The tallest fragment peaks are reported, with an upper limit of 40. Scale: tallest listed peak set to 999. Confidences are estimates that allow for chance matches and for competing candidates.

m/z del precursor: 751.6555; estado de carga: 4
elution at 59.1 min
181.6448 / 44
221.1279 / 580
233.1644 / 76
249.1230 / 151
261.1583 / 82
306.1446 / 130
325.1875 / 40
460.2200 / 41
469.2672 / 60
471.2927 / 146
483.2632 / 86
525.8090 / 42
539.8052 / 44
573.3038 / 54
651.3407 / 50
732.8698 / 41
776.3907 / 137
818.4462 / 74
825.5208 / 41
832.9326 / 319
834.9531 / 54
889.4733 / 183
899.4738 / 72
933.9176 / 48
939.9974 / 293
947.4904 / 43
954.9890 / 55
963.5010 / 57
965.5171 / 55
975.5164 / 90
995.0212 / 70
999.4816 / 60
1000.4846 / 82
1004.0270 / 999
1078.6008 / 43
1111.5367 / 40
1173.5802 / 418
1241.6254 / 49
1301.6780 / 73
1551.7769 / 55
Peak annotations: 261.1583 y2; 471.2927 y4; 483.2632 b8++; 539.8052 b9++; 818.4462 b7; 825.5208 y7; 834.9531 y14++; 899.4738 y15++; 954.9890 y16-NH3++; 963.5010 y16++; 965.5171 b8; 1078.6008 b9
Sequence: KIPHDLNFLQESYEVEHVIQIPLNK (prob. 90%)
Theoretical neutral mass: 3002.5866 Da
Precursor error: +2.1 ppm
Share of listed intensity explained: 16%
Bond coverage: 8 of 24
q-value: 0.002
Organism: Saccharomyces cerevisiae
Observed mass: 3002.593 Da
Residues whose order the peaks leave open: K1-N7, S12-V18, I19-I21, P22-L23, N24-K25

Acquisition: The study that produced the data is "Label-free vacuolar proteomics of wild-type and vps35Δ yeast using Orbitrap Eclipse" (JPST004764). Sampled organism(s): Saccharomyces cerevisiae. Sample conditions: strain: BY4741; material: isolated vacuoles; genotype: vps35 deletion; time: stationary phase. Enzyme: trypsin. Data were collected with HCD fragmentation on Orbitrap Eclipse.